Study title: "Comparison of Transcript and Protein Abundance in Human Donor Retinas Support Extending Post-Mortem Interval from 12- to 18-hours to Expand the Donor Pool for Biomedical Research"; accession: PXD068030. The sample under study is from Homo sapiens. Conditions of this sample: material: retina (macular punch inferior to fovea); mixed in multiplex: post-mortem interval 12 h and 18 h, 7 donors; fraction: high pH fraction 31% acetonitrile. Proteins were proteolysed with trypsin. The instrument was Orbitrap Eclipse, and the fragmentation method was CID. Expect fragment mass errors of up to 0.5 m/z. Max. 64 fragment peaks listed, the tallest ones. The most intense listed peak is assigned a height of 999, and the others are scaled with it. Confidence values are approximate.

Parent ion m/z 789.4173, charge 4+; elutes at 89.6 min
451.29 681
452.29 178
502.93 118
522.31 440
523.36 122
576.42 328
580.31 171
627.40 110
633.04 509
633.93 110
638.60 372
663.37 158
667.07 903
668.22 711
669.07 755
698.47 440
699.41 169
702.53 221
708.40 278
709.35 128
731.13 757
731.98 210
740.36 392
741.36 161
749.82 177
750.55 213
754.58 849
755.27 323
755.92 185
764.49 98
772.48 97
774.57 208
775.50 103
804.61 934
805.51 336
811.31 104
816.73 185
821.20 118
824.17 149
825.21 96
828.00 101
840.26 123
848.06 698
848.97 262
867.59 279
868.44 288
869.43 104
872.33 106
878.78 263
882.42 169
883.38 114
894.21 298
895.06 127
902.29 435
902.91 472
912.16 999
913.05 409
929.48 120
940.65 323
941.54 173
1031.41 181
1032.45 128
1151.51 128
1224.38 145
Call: (tmtpro)-EDC(cam)PGLNYAALVSGAGPSQAALWAK(tmtpro) - 0.90
Precursor mass error: -0.4 ppm; Matched intensity: 42%; Bond coverage: 9 of 24; Source protein: Nicotinate-nucleotide pyrophosphorylase [carboxylating] (QPRT, Q15274); Taxon: Homo sapiens; Precursor neutral mass: 3153.640 Da; Order taken from the database: E1-L11, P17-L22
Annotation: 451.29 (y1) | 522.31 (y2) | 708.40 (y3) | 638.60 (y9(2+)) | 667.07 (y10(2+)) | 702.53 (y11(2+)) | 731.13 (y12(2+)) | 774.57 (y13(2+)) | 824.17 (y14(2+)) | 804.61 (b12(2+)) | 848.06 (b13(2+)) | 912.16 (b15(2+)) | 940.65 (b16(2+)) | 867.59 (b14-H2O(2+)) | 902.91 (b15-H2O(2+)) | 452.29 (y1 isotope) | 523.36 (y2 isotope)